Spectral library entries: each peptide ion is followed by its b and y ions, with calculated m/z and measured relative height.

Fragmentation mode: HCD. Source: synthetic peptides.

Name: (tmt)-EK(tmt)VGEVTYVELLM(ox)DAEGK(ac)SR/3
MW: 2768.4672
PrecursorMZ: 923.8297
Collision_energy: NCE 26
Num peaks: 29
175.119 6 y1
262.151 22 y2
408.273 4 b3²⁺
432.257 5 y3
489.278 25 y4
501.305 9 b5²⁺
532.756 3 y9²⁺
550.839 16 b6²⁺
601.363 23 b7²⁺
618.321 9 y5
682.895 38 b8²⁺
689.358 24 y6
732.429 62 b9²⁺
796.950 87 b10²⁺
804.385 22 y7
853.492 100 b11²⁺
910.034 56 b12²⁺
951.420 33 y8
983.552 24 b13²⁺
1041.066 22 b14²⁺
1064.504 21 y9
1076.584 11 b15²⁺
1141.105 19 b16²⁺
1177.588 12 y10
1254.669 14 b18²⁺
1306.631 18 y11
1364.783 4 b8
1405.699 5 y12
1592.894 5 b10

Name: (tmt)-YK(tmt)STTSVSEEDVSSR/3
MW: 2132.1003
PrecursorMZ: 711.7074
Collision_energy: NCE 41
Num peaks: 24
175.119 100 y1
262.151 9 y2
349.183 14 y3
375.749 8 b2²⁺
393.234 19 b1
419.265 9 b3²⁺
448.251 99 y4
469.789 14 b4²⁺
520.313 19 b5²⁺
563.278 20 y5
563.829 49 b6²⁺
613.363 26 b7²⁺
656.879 19 b8²⁺
692.321 20 y6
721.401 14 b9²⁺
750.491 4 b2
821.364 10 y7
843.435 33 b11²⁺
870.944 7 y14²⁺
908.396 30 y8
1007.464 10 y9
1094.496 11 y10
1195.544 10 y11
1383.623 12 y13

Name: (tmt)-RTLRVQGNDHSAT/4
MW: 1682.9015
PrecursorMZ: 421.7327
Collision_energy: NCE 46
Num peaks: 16
120.066 27 y1
191.103 3 y2
193.639 9 b1²⁺
244.163 5 b2²⁺
252.840 12 b4³⁺
300.705 5 b3²⁺
328.549 5 b6³⁺
347.556 7 b7³⁺
378.756 10 b4²⁺
385.570 40 b8³⁺
423.912 100 b9³⁺
428.290 31 b5²⁺
492.319 7 b6²⁺
520.830 15 b7²⁺
577.851 36 b8²⁺
635.365 16 b9²⁺

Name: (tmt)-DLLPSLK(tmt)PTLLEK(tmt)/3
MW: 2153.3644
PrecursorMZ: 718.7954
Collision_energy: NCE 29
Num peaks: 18
345.197 9 b1
376.276 9 y1
458.281 13 b2
505.318 5 y2
571.365 43 b3
613.400 100 b7²⁺
618.402 7 y3
643.926 14 y7²⁺
668.418 5 b4
700.468 8 y8²⁺
731.486 6 y4
768.992 17 b10²⁺
792.510 72 y10²⁺
825.534 6 b11²⁺
849.052 12 y11²⁺
890.055 8 b12²⁺
905.595 14 y12²⁺
929.587 34 y6

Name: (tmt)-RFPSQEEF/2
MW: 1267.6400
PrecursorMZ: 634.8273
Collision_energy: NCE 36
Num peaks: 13
166.086 47 y1
359.216 19 b4²⁺
386.271 21 b1
423.245 39 b5²⁺
487.766 100 b6²⁺
533.340 8 b2
552.288 95 b7²⁺
717.424 13 b4
736.315 10 y6
845.483 21 b5
883.383 6 y7
974.526 26 b6
1103.568 14 b7

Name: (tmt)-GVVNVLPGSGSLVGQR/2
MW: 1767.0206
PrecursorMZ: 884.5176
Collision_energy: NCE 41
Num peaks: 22
175.119 28 y1
287.192 51 b1
303.178 3 y2
360.199 8 y3
386.260 63 b2
459.267 6 y4
485.328 33 b3
572.352 5 y5
599.371 100 b4
659.383 3 y6
698.440 46 b5
716.405 4 y7
803.437 3 y8
811.524 28 b6
860.458 5 y9
957.511 44 y10
1070.595 13 y11
1169.664 6 y12
1196.684 2 b11
1283.707 9 y13
1382.775 6 y14
1481.844 1 y15

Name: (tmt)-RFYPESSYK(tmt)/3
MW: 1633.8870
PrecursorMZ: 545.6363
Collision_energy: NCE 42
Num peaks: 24
193.639 45 b1²⁺
267.173 18 b2²⁺
270.173 5 y2²⁺
313.689 2 y3²⁺
348.705 18 b3²⁺
376.276 100 y1
386.271 22 b1
397.232 24 b4²⁺
461.753 41 b5²⁺
470.253 4 y6²⁺
505.269 14 b6²⁺
533.340 11 b2
539.339 61 y2
548.785 14 b7²⁺
626.371 43 y3
630.317 4 b8²⁺
696.403 13 b3
713.403 56 y4
842.446 15 y5
922.498 9 b5
939.498 12 y6
1009.530 2 b6
1096.562 4 b7
1259.626 3 b8

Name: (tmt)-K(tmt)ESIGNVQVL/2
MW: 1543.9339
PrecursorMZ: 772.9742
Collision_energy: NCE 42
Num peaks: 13
132.102 4 y1
231.170 2 y2
487.308 24 b5²⁺
544.329 100 b6²⁺
587.428 6 b1
593.863 22 b7²⁺
657.893 12 b8²⁺
716.471 4 b2
803.503 5 b3
916.587 3 b4
973.608 4 b5
1087.651 14 b6
1186.720 2 b7

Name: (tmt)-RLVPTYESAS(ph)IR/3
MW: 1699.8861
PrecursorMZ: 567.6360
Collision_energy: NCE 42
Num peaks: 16
175.119 100 y1
193.639 42 b1²⁺
228.104 3 y3²⁺
250.181 17 b2²⁺
288.203 28 y2
299.716 15 b3²⁺
348.242 15 b4²⁺
386.271 28 b1
398.766 17 b5²⁺
480.297 9 b6²⁺
499.355 12 b2
544.819 26 b7²⁺
588.335 16 b8²⁺
598.424 17 b3
623.853 6 b9²⁺
796.524 8 b5